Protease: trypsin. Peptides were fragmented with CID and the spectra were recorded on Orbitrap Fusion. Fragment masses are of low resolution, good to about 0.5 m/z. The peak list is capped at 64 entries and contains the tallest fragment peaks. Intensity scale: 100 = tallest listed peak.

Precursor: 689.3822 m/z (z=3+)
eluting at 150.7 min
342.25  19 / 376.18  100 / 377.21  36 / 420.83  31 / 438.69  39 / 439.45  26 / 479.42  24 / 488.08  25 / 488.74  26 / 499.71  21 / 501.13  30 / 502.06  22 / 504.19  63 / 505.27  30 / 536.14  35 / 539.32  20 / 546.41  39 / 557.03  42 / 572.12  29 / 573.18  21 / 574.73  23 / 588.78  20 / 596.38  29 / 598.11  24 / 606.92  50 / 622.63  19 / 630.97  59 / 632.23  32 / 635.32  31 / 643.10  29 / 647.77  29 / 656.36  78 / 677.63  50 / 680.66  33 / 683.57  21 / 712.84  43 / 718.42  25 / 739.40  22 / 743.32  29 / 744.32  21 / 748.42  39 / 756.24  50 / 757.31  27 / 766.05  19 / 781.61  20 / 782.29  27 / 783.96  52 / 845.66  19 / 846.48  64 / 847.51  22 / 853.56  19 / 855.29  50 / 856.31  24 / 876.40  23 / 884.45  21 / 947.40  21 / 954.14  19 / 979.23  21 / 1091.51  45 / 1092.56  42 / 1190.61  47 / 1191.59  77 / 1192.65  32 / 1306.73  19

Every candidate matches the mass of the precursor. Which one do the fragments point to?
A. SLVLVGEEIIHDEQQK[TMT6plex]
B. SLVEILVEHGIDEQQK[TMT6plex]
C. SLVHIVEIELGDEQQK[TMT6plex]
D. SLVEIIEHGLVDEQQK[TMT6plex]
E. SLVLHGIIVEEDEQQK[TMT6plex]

Answer: D
b and y ions with a match: 9 for A, 11 for B, 10 for C, 14 for D and 10 for E.

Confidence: firm, 99%
Ion assignments: y1 (376.18), y1 iso1 (377.21), y5^2 (438.69), y2 (504.19), b10^2 (546.41), y14^3 (622.63), y3 (632.23), p-H2O^3 (683.57), y4-H2O (743.32), b14^2 (782.29), y5 (876.40), y13^2 (884.45), b10 (1091.51), b11 (1190.61)